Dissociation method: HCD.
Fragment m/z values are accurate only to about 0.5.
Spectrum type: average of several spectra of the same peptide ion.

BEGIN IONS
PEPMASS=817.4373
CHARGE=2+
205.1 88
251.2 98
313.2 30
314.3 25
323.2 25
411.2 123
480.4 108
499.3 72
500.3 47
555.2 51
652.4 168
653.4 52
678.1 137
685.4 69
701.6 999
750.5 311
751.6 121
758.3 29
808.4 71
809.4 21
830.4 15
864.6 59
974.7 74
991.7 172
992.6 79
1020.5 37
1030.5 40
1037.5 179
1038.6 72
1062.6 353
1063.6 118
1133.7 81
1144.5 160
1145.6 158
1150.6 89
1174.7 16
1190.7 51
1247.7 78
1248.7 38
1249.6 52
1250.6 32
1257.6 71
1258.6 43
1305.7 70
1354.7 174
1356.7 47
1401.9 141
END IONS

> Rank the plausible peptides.
MTPGGQAQIGNVDL(+6.02)VK
P(correct): 99%

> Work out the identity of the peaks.
y14(2+) = 701.6; y10 = 1062.6; y7 = 750.5; b11-H2O = 1037.5; y9 = 991.7; y14 = 1401.9; y7 isotope = 751.6; y10 isotope = 1063.6; y4 = 480.4; a2 = 205.1; y9 isotope = 992.6; y12 = 1247.7; y9-NH3 = 974.7; precursor-H2O(2+) = 808.4; b6-NH3 = 555.2; y11 = 1190.7; y12 isotope = 1248.7